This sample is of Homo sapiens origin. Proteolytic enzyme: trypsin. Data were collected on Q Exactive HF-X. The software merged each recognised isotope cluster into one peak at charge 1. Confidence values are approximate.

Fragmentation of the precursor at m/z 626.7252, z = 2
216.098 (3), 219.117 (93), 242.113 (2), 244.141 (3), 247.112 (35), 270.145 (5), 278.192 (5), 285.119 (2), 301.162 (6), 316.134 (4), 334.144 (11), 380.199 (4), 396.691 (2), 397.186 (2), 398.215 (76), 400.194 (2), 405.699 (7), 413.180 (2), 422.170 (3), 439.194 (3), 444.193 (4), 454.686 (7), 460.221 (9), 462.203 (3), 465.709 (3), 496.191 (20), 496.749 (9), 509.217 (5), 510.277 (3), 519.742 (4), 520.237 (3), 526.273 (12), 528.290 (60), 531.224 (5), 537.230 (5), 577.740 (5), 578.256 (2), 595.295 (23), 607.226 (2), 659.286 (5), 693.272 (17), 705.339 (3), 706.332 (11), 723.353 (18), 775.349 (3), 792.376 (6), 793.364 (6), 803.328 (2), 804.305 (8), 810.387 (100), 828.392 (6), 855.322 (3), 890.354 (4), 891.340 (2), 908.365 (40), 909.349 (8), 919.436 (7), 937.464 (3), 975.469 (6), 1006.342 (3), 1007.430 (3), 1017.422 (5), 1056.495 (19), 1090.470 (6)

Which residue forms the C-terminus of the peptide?
Arginine, written R.

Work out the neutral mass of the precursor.
Result 1251.436 Da; calc: (m/z − 1.00728) × 2.

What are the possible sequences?
M(ox)VSQS(ph)QPGS(ph)R
Match probability: 99%
Alternatives: nothing close

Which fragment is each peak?
a2 at 219.117, y4-H3PO4 at 398.215, y8-H3PO4 at 908.365, b2 at 247.112, y4 at 496.191, y6-H3PO4 at 693.272, y5-H3PO4 at 526.273, b3 at 334.144, y8-H3PO4++ at 454.686, y3-H3PO4 at 301.162, b3-CH4SO at 270.145, b6-H3PO4 at 659.286, b5-H3PO4 at 531.224, prec-H3PO4++ at 577.740, b4-H2O at 444.193, b3-H2O at 316.134, int. SQ at 216.098, y8 at 1006.342, y9-H3PO4 at 1007.430, b4 at 462.203, y2-H3PO4 at 244.141, y5-NH3 at 607.226

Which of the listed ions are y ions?
y4 and y8.

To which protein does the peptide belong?
CLIP-associating protein 2 (CLASP2, O75122), residues 451 to 460.

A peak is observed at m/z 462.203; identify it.
What appears at m/z 462.203 is b4, namely the first 4 residues (MVSQ), charge 1+.